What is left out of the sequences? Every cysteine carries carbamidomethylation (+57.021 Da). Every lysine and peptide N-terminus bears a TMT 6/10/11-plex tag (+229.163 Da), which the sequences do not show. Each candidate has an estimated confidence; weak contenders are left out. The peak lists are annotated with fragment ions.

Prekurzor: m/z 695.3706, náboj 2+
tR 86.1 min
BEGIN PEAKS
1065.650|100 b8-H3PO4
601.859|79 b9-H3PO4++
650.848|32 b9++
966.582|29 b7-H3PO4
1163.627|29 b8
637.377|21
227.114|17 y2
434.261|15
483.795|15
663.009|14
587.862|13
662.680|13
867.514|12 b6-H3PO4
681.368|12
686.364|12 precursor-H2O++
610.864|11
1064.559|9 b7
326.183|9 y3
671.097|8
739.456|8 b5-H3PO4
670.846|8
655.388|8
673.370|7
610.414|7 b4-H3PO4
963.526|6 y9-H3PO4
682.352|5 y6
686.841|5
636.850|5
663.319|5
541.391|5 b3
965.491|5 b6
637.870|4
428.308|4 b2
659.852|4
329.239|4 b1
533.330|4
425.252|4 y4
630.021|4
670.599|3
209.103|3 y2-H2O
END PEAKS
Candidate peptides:
* VVLS(+79.97)EQVVHA - 99%
Mods: phosphorylation on S4; Formula: C56[13C]4H102N14[15N]O20P; Calculated mass: 1388.7268 Da; Matched intensity: 68%; Cleavages seen: 8 of 9; Source protein: Guanylate cyclase alpha (GCalpha, Q8IHY1); Protein's organism: Plasmodium falciparum; Peptide ends: one end was not made by the enzyme

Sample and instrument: The sample comes from Plasmodium falciparum 3D7. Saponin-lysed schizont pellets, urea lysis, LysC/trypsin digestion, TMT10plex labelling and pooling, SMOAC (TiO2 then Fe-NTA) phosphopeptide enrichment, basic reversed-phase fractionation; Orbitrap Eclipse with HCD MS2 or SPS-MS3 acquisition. Sample details: strain: 3D7 DiCre PP7-HA:loxP; material: schizonts (saponin-lysed parasite pellet); medium: RPMI 1640 with Albumax II in human erythrocytes; extract: SMOAC phosphopeptide enrichment, basic reversed-phase fractionation; tmt channels: vehicle (DMSO) vs rapamycin-induced PP7 disruption, 5 each; fraction: fraction 4. Protein digestion was performed with trypsin. Instrument and fragmentation method: Orbitrap Eclipse, CID.